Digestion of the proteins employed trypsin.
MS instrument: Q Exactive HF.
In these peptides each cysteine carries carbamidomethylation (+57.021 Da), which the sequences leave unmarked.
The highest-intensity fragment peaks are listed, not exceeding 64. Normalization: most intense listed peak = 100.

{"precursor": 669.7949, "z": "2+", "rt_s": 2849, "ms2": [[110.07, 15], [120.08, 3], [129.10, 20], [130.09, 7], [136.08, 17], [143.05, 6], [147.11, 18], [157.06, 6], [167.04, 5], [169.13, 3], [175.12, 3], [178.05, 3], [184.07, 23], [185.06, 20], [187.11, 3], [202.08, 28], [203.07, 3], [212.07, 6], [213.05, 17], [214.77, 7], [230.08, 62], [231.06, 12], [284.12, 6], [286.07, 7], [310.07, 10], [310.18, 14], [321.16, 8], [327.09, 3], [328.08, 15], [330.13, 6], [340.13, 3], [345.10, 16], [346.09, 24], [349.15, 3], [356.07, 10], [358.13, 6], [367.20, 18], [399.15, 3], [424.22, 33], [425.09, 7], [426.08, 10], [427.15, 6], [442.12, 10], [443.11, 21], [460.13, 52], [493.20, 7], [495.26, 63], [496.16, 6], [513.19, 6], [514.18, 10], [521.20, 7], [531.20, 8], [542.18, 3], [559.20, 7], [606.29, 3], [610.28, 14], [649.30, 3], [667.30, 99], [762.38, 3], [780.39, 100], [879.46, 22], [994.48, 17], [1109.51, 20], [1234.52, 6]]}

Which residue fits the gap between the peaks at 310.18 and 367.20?
The peaks are 57.02 apart, matching glycine (G) with residue mass 57.02.

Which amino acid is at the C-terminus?
K, lysine.

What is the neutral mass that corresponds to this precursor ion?
1337.575 Da, found by subtracting 1.00728 from the m/z and multiplying the difference by 2.

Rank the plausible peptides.
1. NDDDVLGDAGGYK - near certain, 99%

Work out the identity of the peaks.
[(129.10, "y1-H2O"), (130.09, "y1-NH3"), (136.08, "imm Y"), (147.11, "y1"), (202.08, "a2"), (203.07, "internal DD-CO"), (212.07, "b2-H2O"), (213.05, "b2-NH3"), (230.08, "b2"), (231.06, "internal DD"), (310.18, "y2"), (327.09, "b3-H2O"), (328.08, "b3-NH3"), (330.13, "internal DDV"), (345.10, "b3"), (346.09, "internal DDD"), (367.20, "y3"), (424.22, "y4"), (442.12, "b4-H2O"), (443.11, "b4-NH3"), (460.13, "b4"), (495.26, "y5"), (531.20, "a5"), (542.18, "b5-NH3"), (559.20, "b5"), (610.28, "y6"), (649.30, "y7-H2O"), (667.30, "y7"), (762.38, "y8-H2O"), (780.39, "y8"), (879.46, "y9"), (994.48, "y10"), (1109.51, "y11")]

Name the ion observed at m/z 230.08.
m/z 230.08, ion b2, the first 2 residues (ND), charge 1+.

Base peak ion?
m/z 780.39, ion y8, the last 8 residues (LGDAGGYK), charge 1+.